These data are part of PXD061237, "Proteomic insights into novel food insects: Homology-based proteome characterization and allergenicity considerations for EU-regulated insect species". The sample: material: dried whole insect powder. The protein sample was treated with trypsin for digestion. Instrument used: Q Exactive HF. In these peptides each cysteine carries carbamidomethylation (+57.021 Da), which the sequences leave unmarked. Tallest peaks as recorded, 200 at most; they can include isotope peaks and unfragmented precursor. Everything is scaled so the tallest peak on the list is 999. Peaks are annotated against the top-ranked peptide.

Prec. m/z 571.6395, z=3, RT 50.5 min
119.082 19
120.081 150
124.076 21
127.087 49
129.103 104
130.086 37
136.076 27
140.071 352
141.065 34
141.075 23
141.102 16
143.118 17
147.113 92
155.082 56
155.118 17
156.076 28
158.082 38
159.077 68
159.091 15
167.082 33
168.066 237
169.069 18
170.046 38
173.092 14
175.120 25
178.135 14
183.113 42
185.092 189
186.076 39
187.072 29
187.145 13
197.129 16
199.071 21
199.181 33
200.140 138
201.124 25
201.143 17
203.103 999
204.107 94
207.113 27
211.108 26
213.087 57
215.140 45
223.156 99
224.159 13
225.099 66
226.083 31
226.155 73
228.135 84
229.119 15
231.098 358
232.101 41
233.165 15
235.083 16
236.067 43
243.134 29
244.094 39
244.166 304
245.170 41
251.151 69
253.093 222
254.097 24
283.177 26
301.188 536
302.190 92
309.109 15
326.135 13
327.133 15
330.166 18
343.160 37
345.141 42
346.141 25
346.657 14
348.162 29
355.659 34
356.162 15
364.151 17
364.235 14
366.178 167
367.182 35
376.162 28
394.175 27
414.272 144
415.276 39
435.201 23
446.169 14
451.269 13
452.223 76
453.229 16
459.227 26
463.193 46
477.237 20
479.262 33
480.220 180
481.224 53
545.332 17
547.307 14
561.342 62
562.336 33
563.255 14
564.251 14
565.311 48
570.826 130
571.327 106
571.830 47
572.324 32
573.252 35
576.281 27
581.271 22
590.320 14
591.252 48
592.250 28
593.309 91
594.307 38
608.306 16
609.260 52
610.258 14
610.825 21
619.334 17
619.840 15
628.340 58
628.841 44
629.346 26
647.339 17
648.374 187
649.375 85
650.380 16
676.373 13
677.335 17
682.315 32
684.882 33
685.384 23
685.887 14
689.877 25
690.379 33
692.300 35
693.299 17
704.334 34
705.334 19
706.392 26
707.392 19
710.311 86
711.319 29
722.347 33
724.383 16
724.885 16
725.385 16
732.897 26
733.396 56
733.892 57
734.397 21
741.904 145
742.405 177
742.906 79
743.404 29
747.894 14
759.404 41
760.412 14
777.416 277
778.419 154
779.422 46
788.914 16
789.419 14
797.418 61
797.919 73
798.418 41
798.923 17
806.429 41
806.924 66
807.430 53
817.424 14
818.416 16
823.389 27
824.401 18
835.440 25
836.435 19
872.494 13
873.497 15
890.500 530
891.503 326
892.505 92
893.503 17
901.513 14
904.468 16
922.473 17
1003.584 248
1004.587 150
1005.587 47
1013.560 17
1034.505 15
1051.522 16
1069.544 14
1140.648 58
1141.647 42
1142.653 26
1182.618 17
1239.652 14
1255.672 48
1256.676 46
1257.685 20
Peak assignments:
y1+ +K	147.113
y2+ +P	244.166
y3+ +G	301.188
y4+ +L	414.272
y5+ +F	561.342
y6+ +S	648.374
y7+ +E	777.416
y8+ +I	890.500
y9+ +I	1003.584
y10+ +H	1140.648
y11+ +D	1255.672
y11++	628.340
y12++ +L	684.882
y13++ +N	741.904
y14++ +E	806.429
b2+ +TE	231.098
b3+ +N	345.141
b5+ +LD	573.252
b6+ +H	710.311
b6++	355.659
b7+ +I	823.389
y1-H2O+	129.103
y1-NH3+	130.086
y2-H2O+	226.155
y3-H2O+	283.177
y7-H2O+	759.404
y8-H2O+	872.494
y11-H2O++	619.334
y12-NH3++	676.373
y13-H2O++	732.897
y13-NH3++	733.396
y14-H2O++	797.418
b2-H2O+	213.087
b3-H2O+	327.133
b6-H2O+	692.300
b6-H2O++	346.657
a2+	203.103
a6+	682.315
int GP-CO	127.087
int GP	155.082
int NL-CO	200.140
int LD-CO	201.124
int IE-CO	215.140
int HI-CO	223.156
int DH-CO	225.099
int EN-H2O	226.083
int NL	228.135
int LD	229.119
int IE	243.134
int EN	244.094
int HI	251.151
int DH	253.093
int IES	330.166
int NLD	343.160
int ESF-H2O	346.141
int ESF	364.151
int HII	364.235
int LDH	366.178
int IESF	477.237
int LDHI	479.262
int NLDH	480.220
F immonium	120.081
int NL-CO iso1	201.143
a2+ iso1	204.107
int HI-CO iso1	224.159
b2+ iso1	232.101
y2+ iso1	245.170
int DH iso1	254.097
y3+ iso1	302.190
b6++ iso1	356.162
int LDH iso1	367.182
y4+ iso1	415.276
int NLDH iso1	481.224
y11-H2O++ iso1	619.840
y11++ iso1	628.841
y11++ iso2	629.346
y6+ iso1	649.375
y6+ iso2	650.380
y12++ iso1	685.384
y12++ iso2	685.887
b6-H2O+ iso1	693.299
b6+ iso1	711.319
y13-NH3++ iso1	733.892
y13-NH3++ iso2	734.397
y13++ iso1	742.405
y13++ iso2	742.906
y13++ iso3	743.404
y7-H2O+ iso1	760.412
y7+ iso1	778.419
y7+ iso2	779.422
y14-H2O++ iso1	797.919
y14-H2O++ iso2	798.418
y14-H2O++ iso3	798.923
y14++ iso1	806.924
y14++ iso2	807.430
y8+ iso1	891.503
y8+ iso2	892.505
y8+ iso3	893.503
y9+ iso1	1004.587
y9+ iso2	1005.587
y10+ iso1	1141.647
y10+ iso2	1142.653
y11+ iso1	1256.676
y11+ iso2	1257.685
Potential peptides:
  TENLDHIIESFLGPK 0.99
Calculated monoisotopic mass: 1711.8781 Da
Mass error: +10.8 ppm
Bond coverage: 14 of 14
From protein: Apolipophorins (Q9U943)
Residues: 668-682